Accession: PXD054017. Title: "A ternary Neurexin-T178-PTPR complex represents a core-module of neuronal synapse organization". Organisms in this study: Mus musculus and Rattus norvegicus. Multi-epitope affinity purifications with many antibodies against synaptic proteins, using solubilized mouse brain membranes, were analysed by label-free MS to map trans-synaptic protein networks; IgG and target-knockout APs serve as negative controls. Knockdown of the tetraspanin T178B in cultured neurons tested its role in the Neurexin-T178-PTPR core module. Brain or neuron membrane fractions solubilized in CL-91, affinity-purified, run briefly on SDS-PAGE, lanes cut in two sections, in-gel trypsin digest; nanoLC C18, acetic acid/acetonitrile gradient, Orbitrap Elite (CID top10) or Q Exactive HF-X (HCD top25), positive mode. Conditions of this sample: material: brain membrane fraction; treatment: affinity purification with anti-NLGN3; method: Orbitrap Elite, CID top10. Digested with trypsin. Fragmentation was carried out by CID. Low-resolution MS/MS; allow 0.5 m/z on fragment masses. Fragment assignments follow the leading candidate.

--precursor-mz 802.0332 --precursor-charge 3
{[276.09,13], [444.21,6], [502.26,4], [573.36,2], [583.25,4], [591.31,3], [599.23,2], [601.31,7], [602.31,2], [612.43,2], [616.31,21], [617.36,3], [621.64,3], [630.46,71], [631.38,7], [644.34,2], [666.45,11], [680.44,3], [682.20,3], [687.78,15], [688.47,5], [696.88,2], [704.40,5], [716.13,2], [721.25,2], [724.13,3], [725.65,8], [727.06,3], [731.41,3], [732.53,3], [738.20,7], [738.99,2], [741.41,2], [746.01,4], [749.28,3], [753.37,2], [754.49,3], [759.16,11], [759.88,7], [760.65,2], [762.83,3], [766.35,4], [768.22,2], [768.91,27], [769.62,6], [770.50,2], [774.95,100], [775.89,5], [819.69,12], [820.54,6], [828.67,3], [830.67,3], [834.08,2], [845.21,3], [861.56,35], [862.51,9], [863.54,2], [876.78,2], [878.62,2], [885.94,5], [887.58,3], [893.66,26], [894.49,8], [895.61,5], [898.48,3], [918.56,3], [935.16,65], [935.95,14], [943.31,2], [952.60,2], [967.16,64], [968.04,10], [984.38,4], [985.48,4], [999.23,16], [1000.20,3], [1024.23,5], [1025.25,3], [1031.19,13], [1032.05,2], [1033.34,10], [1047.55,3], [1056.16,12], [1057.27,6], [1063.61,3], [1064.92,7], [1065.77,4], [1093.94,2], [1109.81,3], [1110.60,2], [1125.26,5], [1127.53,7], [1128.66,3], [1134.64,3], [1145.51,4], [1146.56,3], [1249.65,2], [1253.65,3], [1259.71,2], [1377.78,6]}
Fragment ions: y2 (276.09), y4 (502.26), y5 (616.31), y6 (731.41), y10 (1259.71), y10++ (630.46), y13++ (819.69), y14++ (893.66), y15++ (967.16), y16++ (1031.19), y17+++ (725.65), b6 (766.35), b9 (1145.51), b10++ (666.45), b17-H2O++ (1056.16), y11++ or y16+++ (687.78), y18+++ or b12++ (759.16), y5 M+1 (617.36), b9 M+1 (1146.56)
Candidate: ETIKFM[+15.9949]YTDWADRDNPETR
Confidence: secure
Modified residues: oxidation on M6 | Formula: C104H154N28O36S | Monoisotopic mass: 2403.0801 Da | Matched intensity: 35% | Observed mass: 2403.078 Da | Order not fixed by the main ion series: E1-T2, Y7-D9, A11-R13, P16-E17, T18-R19